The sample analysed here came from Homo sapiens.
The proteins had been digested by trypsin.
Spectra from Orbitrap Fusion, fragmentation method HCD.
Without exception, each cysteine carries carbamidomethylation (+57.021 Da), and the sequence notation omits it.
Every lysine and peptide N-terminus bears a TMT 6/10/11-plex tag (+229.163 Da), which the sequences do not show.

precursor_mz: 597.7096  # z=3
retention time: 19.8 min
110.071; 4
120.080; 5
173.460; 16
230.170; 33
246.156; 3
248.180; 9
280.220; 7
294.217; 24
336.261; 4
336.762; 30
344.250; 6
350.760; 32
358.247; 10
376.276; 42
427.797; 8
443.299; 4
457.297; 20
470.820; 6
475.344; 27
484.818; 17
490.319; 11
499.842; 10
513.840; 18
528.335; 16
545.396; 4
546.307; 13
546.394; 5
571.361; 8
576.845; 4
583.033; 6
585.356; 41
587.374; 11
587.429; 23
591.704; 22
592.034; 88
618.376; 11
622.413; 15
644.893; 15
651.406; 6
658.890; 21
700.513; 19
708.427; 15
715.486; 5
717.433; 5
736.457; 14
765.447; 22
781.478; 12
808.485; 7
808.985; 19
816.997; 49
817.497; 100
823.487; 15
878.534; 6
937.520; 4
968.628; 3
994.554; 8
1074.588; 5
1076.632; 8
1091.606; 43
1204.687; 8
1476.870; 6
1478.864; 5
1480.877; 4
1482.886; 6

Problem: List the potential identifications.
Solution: KIPGNSNFVK (0.99)

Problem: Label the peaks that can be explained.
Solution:
  120.080 imm F
  230.170 whole tag
  294.217 b1^2+
  350.760 b2^2+
  376.276 y1
  427.797 b4^2+
  475.344 y2
  484.818 b5^2+
  528.335 b6^2+
  546.307 y8^2+
  576.845 b7-17^2+
  585.356 b7^2+
  587.429 b1
  591.704 p-18^3+
  592.034 p-17^3+
  622.413 y3
  658.890 b8^2+
  700.513 b2
  708.427 b9^2+
  736.457 y4
  823.487 y5
  968.628 b5
  994.554 y7
  1074.588 y8-17
  1091.606 y8
  1204.687 y9

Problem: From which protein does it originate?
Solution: Glycerol kinase 2 (GK2, Q14410), residues 129 to 138.

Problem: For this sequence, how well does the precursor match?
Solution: Computed m/z 597.7080, giving +2.6 ppm error.